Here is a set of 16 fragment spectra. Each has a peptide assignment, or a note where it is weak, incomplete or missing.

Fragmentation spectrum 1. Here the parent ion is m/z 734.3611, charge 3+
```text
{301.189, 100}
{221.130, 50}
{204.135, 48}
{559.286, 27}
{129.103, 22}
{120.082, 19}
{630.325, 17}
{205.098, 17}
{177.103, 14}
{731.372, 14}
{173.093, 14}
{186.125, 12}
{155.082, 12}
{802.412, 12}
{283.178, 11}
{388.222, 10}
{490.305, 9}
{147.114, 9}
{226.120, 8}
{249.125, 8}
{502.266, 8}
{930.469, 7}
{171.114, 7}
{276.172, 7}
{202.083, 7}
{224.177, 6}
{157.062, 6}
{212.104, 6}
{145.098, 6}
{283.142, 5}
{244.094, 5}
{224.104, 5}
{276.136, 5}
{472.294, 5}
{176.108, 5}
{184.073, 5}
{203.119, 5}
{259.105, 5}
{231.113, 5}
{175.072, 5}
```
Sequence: TFKLSSSSNN(+0.98)GFGAATAGGGSPGK
Match confidence: fair, 65%
Could also be: TFKLSSSSNNGFGAATAGGGSPGK with an M+1 precursor - speculative, 15%; TFKLSSSSN(+0.98)NGFGAATAGGGSPGK - speculative, 10%
Ions assigned (best match): y3+ (301.189), a2+ (221.130), y2+ (204.135), y7+ (559.286), y1-H2O+ (129.103), imm(F) (120.082), y8+ (630.325), int. GF (205.098), int. GF-CO (177.103), y9+ (731.372), int. AT (173.093), y2-H2O+ (186.125), int. PG (155.082), y10+ (802.412), y3-H2O+ (283.178), y4+ (388.222), b4+ (490.305), y1+ (147.114), b2+ (249.125), y6+ (502.266), y12+ (930.469), int. FK (276.172), int. SN (202.083), int. SS-H2O (157.062), int. AT-CO (145.098), int. FGA (276.136), b4-H2O+ (472.294), int. SN-H2O (184.073), int. GGGS (259.105), b2-H2O+ (231.113), int. SS (175.072)

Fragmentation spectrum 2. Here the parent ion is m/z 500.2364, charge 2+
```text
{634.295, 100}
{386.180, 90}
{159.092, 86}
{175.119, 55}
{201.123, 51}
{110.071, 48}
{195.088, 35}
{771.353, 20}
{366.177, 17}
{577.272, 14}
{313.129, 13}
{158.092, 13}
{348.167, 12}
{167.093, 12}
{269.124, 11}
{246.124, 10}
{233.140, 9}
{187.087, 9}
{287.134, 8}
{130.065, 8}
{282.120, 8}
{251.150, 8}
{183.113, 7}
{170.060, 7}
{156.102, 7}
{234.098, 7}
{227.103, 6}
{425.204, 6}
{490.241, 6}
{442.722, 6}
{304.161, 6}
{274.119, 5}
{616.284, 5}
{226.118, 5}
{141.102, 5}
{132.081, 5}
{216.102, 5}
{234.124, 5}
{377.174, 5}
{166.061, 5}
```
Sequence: DLHGSWER
Match confidence: firm, 99%
Could also be: none found
Chemical formula: C43H62N14O14 | Share of listed intensity explained: 84% | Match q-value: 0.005 | Residues the ladder does not order: none
Ions assigned: y5+ (634.295), y6++ (386.180), imm(W) (159.092), y1+ (175.119), a2+ (201.123), imm(H) (110.071), int. HG (195.088), y6+ (771.353), b3+ (366.177), y4+ (577.272), y1-NH3+ (158.092), b3-H2O+ (348.167), int. HG-CO (167.093), int. SW-CO (246.124), y2-NH3+ (287.134), int. HGS (282.120), int. LH (251.150), y3+ (490.241), y7++ (442.722), y2+ (304.161), int. SW (274.119), y5-H2O+ (616.284), y6-H2O++ (377.174)

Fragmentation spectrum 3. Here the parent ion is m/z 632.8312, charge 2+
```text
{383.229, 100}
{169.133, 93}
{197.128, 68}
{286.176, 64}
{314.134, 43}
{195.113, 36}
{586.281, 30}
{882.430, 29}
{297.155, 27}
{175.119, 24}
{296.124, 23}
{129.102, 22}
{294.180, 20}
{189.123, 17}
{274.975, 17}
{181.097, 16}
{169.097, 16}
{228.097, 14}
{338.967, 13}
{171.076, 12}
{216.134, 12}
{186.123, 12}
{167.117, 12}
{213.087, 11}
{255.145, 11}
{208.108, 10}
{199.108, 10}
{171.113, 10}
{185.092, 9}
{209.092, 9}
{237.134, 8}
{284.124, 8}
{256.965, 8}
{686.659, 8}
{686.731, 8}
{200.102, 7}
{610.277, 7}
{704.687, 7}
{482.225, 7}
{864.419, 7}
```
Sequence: GSKPTDPAQPPVA
Match confidence: good, 85%
Could also be: other - speculative, 15%
Chemical formula: C55H89N15O19 | Share of listed intensity explained: 46% | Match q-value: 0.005 | Protein match: 40S ribosomal protein S3 (MGAL_10B073729, A0A8B6DCE2) | Residues the ladder does not order: G1-D6, P7-Q9, V12-A13
Ions assigned: y4+ (383.229), y3+ (286.176), int. PTD (314.134), b6+ (586.281), b9+ (882.430), int. PAQ (297.155), int. PTD-H2O (296.124), int. PPV (294.180), y2+ (189.123), b3-H2O+ (255.145), y2-H2O+ (171.113), int. DPA (284.124), int. PTDPA (482.225), b9-H2O+ (864.419)

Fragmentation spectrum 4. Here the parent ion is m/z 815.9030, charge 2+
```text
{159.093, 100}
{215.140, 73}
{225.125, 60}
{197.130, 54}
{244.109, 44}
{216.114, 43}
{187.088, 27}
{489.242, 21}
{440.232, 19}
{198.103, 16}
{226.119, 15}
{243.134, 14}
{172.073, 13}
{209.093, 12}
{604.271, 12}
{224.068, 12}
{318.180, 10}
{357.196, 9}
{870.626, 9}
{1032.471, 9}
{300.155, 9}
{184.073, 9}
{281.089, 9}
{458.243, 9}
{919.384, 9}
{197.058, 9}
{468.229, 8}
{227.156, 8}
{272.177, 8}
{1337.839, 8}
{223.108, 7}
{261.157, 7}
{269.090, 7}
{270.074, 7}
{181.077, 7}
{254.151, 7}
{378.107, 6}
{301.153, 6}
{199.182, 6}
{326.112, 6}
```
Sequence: ELGWILGSGNN(+0.98)GNGNK
Match confidence: good, 95%
Could also be: none found
Chemical formula: C69H107N21O25 | Share of listed intensity explained: 61% | Residues the ladder does not order: E1-L2, W4-I5, G7-N10, G12-N13, N15-K16
Ions assigned: imm(W) (159.093), a2+ (215.140), b2-H2O+ (225.125), int. GW (244.109), int. GW-CO (216.114), y5+ (489.242), b2+ (243.134), int. GN (172.073), y6+ (604.271), y3+ (318.180), y11+ (1032.471), b3+ (300.155), y10+ (919.384), b4-H2O+ (468.229), y2+ (261.157), y3-NH3+ (301.153)

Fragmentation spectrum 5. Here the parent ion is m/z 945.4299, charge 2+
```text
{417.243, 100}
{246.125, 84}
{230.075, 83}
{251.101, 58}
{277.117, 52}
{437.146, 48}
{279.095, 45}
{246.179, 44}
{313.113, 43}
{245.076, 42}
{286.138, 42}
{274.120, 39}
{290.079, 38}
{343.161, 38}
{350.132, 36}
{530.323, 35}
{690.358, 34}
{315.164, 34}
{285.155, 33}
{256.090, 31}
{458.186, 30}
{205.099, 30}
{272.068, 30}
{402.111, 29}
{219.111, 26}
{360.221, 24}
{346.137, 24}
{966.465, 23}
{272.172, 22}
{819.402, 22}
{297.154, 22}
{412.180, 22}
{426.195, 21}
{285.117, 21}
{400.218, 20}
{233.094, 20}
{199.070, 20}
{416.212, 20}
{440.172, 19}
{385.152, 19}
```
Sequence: MTN(+0.98)GGLDYAFEC(+57.02)IGNVK
Match confidence: good, 85%
Could also be: other - speculative, 15%
Chemical formula: C81H124N20O28S2 | Share of listed intensity explained: 44% | Protein match: Alcohol dehydrogenase-like C-terminal domain-containing protein (MGAL_10B040355, A0A8B6EK77) | Residues the ladder does not order: M1-T2, N3-A9, V16-K17
Ions assigned: y4+ (417.243), int. N(+0.98)GG (230.075), int. FEC(+57.02) (437.146), y2+ (246.179), int. GLD (286.138), int. N(+0.98)GGL (343.161), int. DYA (350.132), y5+ (530.323), y6+ (690.358), int. IGN (285.155), a2+ (205.099), y3+ (360.221), y8+ (966.465), y7+ (819.402), y4-NH3+ (400.218), b2+ (233.094)

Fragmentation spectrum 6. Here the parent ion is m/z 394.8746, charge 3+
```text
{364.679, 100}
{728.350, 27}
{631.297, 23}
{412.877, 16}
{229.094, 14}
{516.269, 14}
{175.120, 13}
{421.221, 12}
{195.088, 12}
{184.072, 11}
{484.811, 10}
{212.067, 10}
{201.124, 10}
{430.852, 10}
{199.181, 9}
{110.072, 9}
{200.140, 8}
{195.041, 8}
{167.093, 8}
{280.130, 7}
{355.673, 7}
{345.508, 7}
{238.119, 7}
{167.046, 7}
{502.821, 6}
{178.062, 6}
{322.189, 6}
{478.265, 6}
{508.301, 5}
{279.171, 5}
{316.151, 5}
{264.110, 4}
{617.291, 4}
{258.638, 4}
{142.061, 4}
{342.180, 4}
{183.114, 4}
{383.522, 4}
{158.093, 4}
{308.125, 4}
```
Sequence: NNIIPN(+0.98)GHFR
Match confidence: firm, 99%
Could also be: none found
Chemical formula: C52H79N17O15 | Share of listed intensity explained: 61% | Protein match: 60S ribosomal protein L13 (MGAL_10B004683, A0A8B6C827) | Residues the ladder does not order: G7-H8
Ions assigned: y6++ (364.679), y6+ (728.350), y5+ (631.297), b2+ (229.094), y4+ (516.269), y1+ (175.120), y7++ (421.221), int. GH (195.088), b2-NH3+ (212.067), imm(H) (110.072), int. GH-CO (167.093), y2+ (322.189), y5++ (316.151), y4++ (258.638), b3+ (342.180), y1-NH3+ (158.093)

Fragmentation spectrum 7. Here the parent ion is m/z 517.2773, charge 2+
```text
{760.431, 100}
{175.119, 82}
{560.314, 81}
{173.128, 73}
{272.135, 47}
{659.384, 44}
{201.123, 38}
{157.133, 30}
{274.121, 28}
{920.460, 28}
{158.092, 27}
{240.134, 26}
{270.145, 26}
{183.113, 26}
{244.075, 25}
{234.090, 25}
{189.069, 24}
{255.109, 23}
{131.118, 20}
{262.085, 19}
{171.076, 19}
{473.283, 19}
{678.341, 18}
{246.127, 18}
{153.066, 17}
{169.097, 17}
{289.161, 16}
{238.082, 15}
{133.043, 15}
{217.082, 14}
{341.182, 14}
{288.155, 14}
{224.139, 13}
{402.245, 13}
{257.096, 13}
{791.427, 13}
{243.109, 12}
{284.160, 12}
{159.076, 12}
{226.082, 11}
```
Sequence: IC(+57.02)TVSAINR
Match confidence: firm, 99%
Could also be: none found
Chemical formula: C42H76N14O14S | Share of listed intensity explained: 71% | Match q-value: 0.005 | Protein match: Mammalian ependymin-related protein 1 (MGAL_10B001933, A0A8B6DXZ9) | Residues the ladder does not order: none
Ions assigned: y7+ (760.431), y1+ (175.119), y5+ (560.314), int. TV-CO (173.128), y2-NH3+ (272.135), y6+ (659.384), int. TV (201.123), b2+ (274.121), y8+ (920.460), y1-NH3+ (158.092), int. TVS-H2O (270.145), int. TV-H2O (183.113), int. C(+57.02)T-H2O (244.075), int. C(+57.02)T-CO (234.090), int. C(+57.02)T (262.085), y4+ (473.283), a2+ (246.127), y2+ (289.161), imm(C(cam)) (133.043), int. TVS (288.155), y3+ (402.245), int. SA (159.076)

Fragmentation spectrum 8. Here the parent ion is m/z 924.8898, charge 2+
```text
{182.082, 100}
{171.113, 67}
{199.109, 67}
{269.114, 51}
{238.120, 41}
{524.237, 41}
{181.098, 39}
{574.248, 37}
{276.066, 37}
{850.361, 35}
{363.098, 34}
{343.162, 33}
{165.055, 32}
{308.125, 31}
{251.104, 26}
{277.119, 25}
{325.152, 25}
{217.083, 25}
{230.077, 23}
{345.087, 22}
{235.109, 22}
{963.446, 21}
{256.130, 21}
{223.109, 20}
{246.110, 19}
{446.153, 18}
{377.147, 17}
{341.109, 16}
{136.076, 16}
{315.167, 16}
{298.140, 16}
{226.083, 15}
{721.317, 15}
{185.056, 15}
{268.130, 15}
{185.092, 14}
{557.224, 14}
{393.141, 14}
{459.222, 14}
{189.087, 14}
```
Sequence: KSENDFELC(+57.02)DSPTGSY
Match confidence: firm, 99%
Could also be: none found
Chemical formula: C77H113N19O32S | Share of listed intensity explained: 72% | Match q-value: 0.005 | Protein match: Uncharacterized protein (MGAL_10B064201, A0A8B6GK39) | Residues the ladder does not order: K1-N4, C9-S11, P12-G14
Ions assigned: y1+ (182.082), b2-NH3+ (199.109), y2+ (269.114), int. PTG-H2O (238.120), y5+ (524.237), b5+ (574.248), int. C(+57.02)D (276.066), b7+ (850.361), int. C(+57.02)DS (363.098), int. SPTG (343.162), y3-H2O+ (308.125), y2-H2O+ (251.104), int. FE (277.119), int. SE (217.083), int. ND (230.077), int. C(+57.02)DS-H2O (345.087), b8+ (963.446), int. PTG (256.130), int. TGS (246.110), int. SEND (446.153), int. NDF (377.147), imm(Y) (136.076), b6+ (721.317), int. SP (185.092), b5-NH3+ (557.224), b4+ (459.222), int. SE-CO (189.087)

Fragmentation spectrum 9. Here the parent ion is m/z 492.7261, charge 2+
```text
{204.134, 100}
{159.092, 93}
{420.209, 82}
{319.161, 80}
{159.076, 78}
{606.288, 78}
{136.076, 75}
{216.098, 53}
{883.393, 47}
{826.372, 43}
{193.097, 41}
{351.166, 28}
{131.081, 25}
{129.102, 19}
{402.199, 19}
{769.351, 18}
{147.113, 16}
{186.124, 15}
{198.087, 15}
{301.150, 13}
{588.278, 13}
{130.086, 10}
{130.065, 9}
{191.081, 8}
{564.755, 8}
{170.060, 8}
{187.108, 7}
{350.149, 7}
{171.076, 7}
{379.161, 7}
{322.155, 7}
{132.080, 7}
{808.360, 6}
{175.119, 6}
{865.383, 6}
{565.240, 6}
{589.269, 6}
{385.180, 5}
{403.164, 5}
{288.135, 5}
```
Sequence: TGGYWTN(+0.98)GK
Match confidence: firm, 99%
Could also be: none found
Chemical formula: C44H61N11O15 | Share of listed intensity explained: 91% | Protein match: Uncharacterized protein (MGAL_10B064201, A0A8B6GK39) | Residues the ladder does not order: none
Ions assigned: y2+ (204.134), imm(W) (159.092), y4+ (420.209), y3+ (319.161), b2+ (159.076), y5+ (606.288), imm(Y) (136.076), b3+ (216.098), y8+ (883.393), y7+ (826.372), a4+ (351.166), a2+ (131.081), y1-H2O+ (129.102), y4-H2O+ (402.199), y6+ (769.351), y1+ (147.113), y2-H2O+ (186.124), b3-H2O+ (198.087), y3-H2O+ (301.150), y5-H2O+ (588.278), y1-NH3+ (130.086), y2-NH3+ (187.108), int. YW (350.149), b4+ (379.161), int. YW-CO (322.155), y7-H2O+ (808.360), y8-H2O+ (865.383), b5+ (565.240), y6++ (385.180), int. WTN(+0.98) (403.164), int. WT (288.135)

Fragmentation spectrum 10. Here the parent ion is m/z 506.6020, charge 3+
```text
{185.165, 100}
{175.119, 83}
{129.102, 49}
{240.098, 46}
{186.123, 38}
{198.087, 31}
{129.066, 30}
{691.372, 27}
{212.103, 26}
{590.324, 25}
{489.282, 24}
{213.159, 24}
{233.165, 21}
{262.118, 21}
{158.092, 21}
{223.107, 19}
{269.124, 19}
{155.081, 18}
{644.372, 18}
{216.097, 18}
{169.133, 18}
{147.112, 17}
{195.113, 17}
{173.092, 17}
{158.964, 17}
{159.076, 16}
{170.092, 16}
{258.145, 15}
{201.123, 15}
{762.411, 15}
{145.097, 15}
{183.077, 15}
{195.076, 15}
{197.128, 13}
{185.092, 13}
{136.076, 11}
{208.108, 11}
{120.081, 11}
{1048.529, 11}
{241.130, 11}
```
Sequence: LVEQAGGTATTGKER
Match confidence: firm, 99%
Could also be: none found
Chemical formula: C62H108N20O24 | Share of listed intensity explained: 40% | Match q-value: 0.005 | Protein match: D-fructose-1,6-bisphosphate 1-phosphohydrolase (MGAL_10B007825, A0A8B6DL23) | Residues the ladder does not order: L1-V2, E3-Q4, A5-T8, G12-E14
Ions assigned: a2+ (185.165), y1+ (175.119), int. GGT-H2O (198.087), y6+ (691.372), y5+ (590.324), y4+ (489.282), b2+ (213.159), y1-NH3+ (158.092), int. GGT (216.097), y7+ (762.411), y11+ (1048.529)

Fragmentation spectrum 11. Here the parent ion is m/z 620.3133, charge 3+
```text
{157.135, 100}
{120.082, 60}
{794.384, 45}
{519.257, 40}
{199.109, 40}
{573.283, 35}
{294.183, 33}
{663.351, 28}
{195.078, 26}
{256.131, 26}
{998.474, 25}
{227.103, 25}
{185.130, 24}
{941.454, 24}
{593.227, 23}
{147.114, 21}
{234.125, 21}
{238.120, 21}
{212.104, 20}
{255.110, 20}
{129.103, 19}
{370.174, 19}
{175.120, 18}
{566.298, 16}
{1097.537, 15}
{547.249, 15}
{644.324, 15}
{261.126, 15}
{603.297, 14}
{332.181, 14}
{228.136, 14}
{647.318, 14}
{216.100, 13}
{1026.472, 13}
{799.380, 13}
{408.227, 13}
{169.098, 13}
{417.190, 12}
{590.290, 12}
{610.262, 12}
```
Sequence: AINPEAGFFGVAPGTNFK plus a sodium ion in place of a proton (+21.982 Da), site not determined
Match confidence: tentative, 40%
Could also be: other - tentative, 60%
Ions assigned: a2+ (157.135), imm(F) (120.082), a5+ (519.257), y2+ (294.183), y6+ (663.351), int. PGT (256.131), a10+ (998.474), b2+ (185.130), y1+ (147.114), int. PGT-H2O (238.120), y1-H2O+ (129.103), int. PGTN (370.174), y5+ (566.298), b5+ (547.249), y6++ (332.181), int. GVA (228.136), b10+ (1026.472), y3+ (408.227)

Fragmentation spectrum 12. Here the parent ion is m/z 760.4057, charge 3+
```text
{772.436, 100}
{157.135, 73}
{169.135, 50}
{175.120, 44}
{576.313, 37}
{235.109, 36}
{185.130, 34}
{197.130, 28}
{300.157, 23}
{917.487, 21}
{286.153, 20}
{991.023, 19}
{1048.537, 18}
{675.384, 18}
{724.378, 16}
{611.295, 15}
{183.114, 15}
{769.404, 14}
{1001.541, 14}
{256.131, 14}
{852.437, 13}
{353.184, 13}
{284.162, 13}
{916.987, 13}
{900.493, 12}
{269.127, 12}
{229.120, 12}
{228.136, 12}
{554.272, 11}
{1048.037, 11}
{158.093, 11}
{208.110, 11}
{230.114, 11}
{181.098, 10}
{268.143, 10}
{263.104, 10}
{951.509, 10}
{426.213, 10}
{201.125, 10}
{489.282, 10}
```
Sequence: not identified

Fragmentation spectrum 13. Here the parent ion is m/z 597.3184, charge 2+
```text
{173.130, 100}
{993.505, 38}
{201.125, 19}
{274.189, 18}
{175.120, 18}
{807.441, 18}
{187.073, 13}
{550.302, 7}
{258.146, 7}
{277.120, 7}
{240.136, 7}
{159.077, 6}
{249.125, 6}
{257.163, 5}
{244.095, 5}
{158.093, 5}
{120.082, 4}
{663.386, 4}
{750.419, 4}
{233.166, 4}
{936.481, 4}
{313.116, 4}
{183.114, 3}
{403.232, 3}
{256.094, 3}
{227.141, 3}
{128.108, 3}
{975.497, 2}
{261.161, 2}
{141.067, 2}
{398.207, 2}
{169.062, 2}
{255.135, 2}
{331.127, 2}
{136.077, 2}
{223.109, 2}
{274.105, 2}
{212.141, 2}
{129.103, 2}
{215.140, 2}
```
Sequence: SIGEGSLFEVR
Match confidence: firm, 99%
Could also be: none found
Chemical formula: C52H84N14O18 | Share of listed intensity explained: 93% | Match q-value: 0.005 | Protein match: Heat shock 70kDa protein 1/8 (MGAL_10B055888, A0A8B6EDN1) | Residues the ladder does not order: S1-I2
Ions assigned: a2+ (173.130), y9+ (993.505), b2+ (201.125), y2+ (274.189), y1+ (175.120), y7+ (807.441), int. GE (187.073), y4+ (550.302), b3+ (258.146), int. FE (277.120), b3-H2O+ (240.136), int. GE-CO (159.077), int. FE-CO (249.125), y2-NH3+ (257.163), int. GEG (244.095), y1-NH3+ (158.093), imm(F) (120.082), y5+ (663.386), y6+ (750.419), int. LF-CO (233.166), y8+ (936.481), b2-H2O+ (183.114), y3+ (403.232), int. EGS-H2O (256.094), y9-H2O+ (975.497), int. LF (261.161), int. GE-H2O (169.062), int. GEGS (331.127), int. EGS (274.105)

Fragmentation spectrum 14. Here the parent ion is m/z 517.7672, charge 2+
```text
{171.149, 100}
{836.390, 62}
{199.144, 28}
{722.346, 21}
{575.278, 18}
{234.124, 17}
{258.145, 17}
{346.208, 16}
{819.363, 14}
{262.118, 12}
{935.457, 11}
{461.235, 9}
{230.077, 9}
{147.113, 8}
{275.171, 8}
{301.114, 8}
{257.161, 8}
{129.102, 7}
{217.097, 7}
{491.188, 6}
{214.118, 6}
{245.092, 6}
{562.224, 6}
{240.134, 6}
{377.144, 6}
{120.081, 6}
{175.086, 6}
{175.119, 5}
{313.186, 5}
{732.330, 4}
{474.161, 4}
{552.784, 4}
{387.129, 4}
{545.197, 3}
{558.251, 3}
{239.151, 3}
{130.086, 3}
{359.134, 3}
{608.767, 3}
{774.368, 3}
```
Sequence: VVNFNDAQK
Match confidence: firm, 99%
Could also be: none found
Chemical formula: C45H71N13O15 | Share of listed intensity explained: 86% | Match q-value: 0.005 | Protein match: Calponin-homology (CH) domain-containing protein (MGAL_10B092334B, A0A8B6CEG0) | Residues the ladder does not order: none
Ions assigned: a2+ (171.149), y7+ (836.390), b2+ (199.144), y6+ (722.346), y5+ (575.278), int. NF-CO (234.124), y2-NH3+ (258.145), y3+ (346.208), y7-NH3+ (819.363), int. NF (262.118), y8+ (935.457), y4+ (461.235), int. ND (230.077), y1+ (147.113), y2+ (275.171), int. NDA (301.114), y2-H2O+ (257.161), y1-H2O+ (129.102), int. NFND (491.188), int. VN (214.118), int. FND (377.144), imm(F) (120.081), b3+ (313.186), y5-NH3+ (558.251), y1-NH3+ (130.086)

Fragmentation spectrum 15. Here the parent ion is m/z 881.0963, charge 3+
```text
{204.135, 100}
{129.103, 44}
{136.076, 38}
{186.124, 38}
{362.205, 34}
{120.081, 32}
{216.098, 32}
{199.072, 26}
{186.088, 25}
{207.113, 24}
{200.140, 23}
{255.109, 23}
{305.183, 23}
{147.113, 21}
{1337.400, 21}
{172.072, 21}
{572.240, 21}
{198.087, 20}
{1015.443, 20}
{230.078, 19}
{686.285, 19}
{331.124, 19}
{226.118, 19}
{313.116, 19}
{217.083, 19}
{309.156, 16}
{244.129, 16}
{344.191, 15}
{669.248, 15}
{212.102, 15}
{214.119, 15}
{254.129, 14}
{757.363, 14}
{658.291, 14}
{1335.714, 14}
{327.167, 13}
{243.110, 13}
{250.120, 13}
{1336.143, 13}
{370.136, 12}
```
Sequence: ANDNRN(+0.98)VGNSFAGNYKDTNIIGTGK
Match confidence: tentative, 40%
Could also be: ANDN(+0.98)RNVGNSFAGNYKDTNIIGTGK - speculative, 30%; other - speculative, 30%
Ions assigned (best match): y2+ (204.135), y1-H2O+ (129.103), imm(Y) (136.076), y2-H2O+ (186.124), y4+ (362.205), imm(F) (120.081), int. GTG (216.098), b2+ (186.088), y3+ (305.183), y1+ (147.113), int. GTG-H2O (198.087), b6+ (686.285), int. DTN (331.124), int. DTN-H2O (313.116), y4-H2O+ (344.191), a6+ (658.291), int. AGN (243.110)

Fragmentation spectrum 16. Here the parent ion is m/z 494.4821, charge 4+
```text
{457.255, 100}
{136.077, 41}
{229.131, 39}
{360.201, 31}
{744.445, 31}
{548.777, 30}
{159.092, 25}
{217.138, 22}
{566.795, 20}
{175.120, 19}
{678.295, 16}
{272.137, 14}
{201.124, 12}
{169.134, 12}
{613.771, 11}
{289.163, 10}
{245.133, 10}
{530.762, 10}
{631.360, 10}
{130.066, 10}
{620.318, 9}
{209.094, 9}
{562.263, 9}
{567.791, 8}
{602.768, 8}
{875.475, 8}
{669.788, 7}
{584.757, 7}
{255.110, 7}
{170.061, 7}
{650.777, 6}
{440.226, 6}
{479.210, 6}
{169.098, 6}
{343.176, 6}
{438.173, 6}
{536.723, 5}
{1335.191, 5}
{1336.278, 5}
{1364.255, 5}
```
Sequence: NKFDGLDLDWEYPANR with a sodium ion in place of a proton (+21.982 Da) (unlocalised)
Match confidence: good, 90%
Could also be: none found
Protein match: Chitinase (MGAL_10B011219, A0A8B6E560)
Ions assigned: y4+ (457.255), imm(Y) (136.077), y4++ (229.131), y3+ (360.201), imm(W) (159.092), y1+ (175.120), b11++ (678.295), y2-NH3+ (272.137), b10++ (613.771), y2+ (289.163), y5+ (620.318), b5+ (562.263), b11-NH3++ (669.788), y9-NH3++ (584.757), y10++ (650.777), y4-NH3+ (440.226), int. LDLD(+21.98) (479.210), int. PA (169.098), y3-NH3+ (343.176), y8++ (536.723)

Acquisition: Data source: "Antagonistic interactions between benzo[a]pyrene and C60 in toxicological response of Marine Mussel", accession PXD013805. The biological source of the sample is Mytilus galloprovincialis. Sample details: material: digestive gland. The protease used was trypsin. The data come from LTQ Orbitrap Velos.